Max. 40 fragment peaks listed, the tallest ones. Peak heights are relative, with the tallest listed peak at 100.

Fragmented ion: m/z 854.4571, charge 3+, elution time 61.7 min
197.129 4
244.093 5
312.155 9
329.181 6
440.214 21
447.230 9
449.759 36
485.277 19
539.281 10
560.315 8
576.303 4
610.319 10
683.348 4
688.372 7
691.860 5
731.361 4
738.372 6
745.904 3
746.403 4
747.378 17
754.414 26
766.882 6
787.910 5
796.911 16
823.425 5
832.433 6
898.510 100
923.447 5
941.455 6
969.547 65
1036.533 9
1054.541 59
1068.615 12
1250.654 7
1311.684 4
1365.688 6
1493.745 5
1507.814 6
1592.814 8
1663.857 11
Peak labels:
447.230  y4
560.315  y5
688.372  y6
898.510  y8
449.759  y8^2+
969.547  y9
485.277  y9^2+
1068.615  y10
1507.814  y14
754.414  y14^2+
941.455  b9
1054.541  b10
576.303  b11^2+
1250.654  b12
1365.688  b13
683.348  b13^2+
1493.745  b14
747.378  b14^2+
1592.814  b15
796.911  b15^2+
1663.857  b16
832.433  b16^2+
745.904  y14-17^2+
923.447  b9-18
1036.533  b10-18
738.372  b14-18^2+
787.910  b15-18^2+
823.425  b16-18^2+
197.129  int. PV
244.093  int. DQ
312.155  int. PVD
329.181  int. QLS
440.214  int. PVDQ
539.281  int. PVDQV
610.319  int. PVDQVA
746.403  y14-17^2+ iso1
Hits: {"DKPDPSSLTIPVDQVAPLQLSANR": 0.90}
PTMs: none; Precursor error: -0.1 ppm; Backbone bonds with an ion: 11 of 23; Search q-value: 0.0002; Protein's organism: Schizosaccharomyces pombe; Precursor neutral mass: 2560.349 Da; Order not fixed by the main ion series: D1-T9, P17-L18, S21-R24

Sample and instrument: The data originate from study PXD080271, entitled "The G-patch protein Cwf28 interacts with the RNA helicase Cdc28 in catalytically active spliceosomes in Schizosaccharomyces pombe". The sample derives from Schizosaccharomyces pombe. Sample details: strain: h- cwf28-TAP::KanMX4; genotype: Cwf28 C-terminally TAP-tagged; material: tandem affinity purification eluate from cells; treatment: bait: Cwf28-TAP; medium: YE + 5S, 32 °C; extract: tandem affinity purification, tryptic digest. The digestion used trypsin. The mass spectrometer used was LTQ Orbitrap Elite, with HCD as the fragmentation method.